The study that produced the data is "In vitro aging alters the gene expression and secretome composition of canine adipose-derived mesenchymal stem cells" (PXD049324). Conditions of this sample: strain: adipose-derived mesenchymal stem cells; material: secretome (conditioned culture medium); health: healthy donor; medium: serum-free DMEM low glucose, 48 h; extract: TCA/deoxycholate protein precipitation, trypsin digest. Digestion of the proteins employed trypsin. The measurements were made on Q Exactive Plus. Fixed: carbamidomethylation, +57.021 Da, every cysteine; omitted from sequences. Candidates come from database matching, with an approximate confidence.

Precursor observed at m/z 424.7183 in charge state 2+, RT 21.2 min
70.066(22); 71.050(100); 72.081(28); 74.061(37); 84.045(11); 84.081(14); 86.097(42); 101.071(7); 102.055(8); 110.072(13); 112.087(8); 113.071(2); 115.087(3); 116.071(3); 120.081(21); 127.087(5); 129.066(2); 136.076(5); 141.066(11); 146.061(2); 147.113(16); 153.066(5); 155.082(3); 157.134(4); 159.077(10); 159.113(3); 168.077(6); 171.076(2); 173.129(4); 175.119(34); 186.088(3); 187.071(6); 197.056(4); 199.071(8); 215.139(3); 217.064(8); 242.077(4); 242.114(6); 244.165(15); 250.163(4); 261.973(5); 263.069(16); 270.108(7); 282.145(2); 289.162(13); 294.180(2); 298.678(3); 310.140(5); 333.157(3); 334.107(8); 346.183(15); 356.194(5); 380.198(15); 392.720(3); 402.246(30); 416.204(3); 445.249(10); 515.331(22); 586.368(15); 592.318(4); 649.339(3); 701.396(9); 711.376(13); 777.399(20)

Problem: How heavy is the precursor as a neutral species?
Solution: The calculation (m/z − 1.00728) × 2 returns 847.422 Da.

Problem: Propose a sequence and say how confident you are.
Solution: M(ox)DAILNR
Conf.: 99%

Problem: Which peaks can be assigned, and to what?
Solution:
- y1, 175.12
- y2, 289.16
- y3, 402.25
- y4, 515.33
- y5, 586.37
- y6, 701.40
- b2, 263.07
- b3, 334.11
- b2-CH4SO, 199.07
- b3-CH4SO, 270.11
- parent-CH4SO^2, 392.72
- parent-NH3^2, 416.20
- imm. L/I, 86.10
- imm. R-NH3, 112.09

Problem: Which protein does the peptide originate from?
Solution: Collagen alpha-3(VI) chain (COL6A3, A0A8I3Q026), residues 1862 to 1868.

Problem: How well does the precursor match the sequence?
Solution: Calculated m/z 424.7184 implies an error of -0.2 ppm.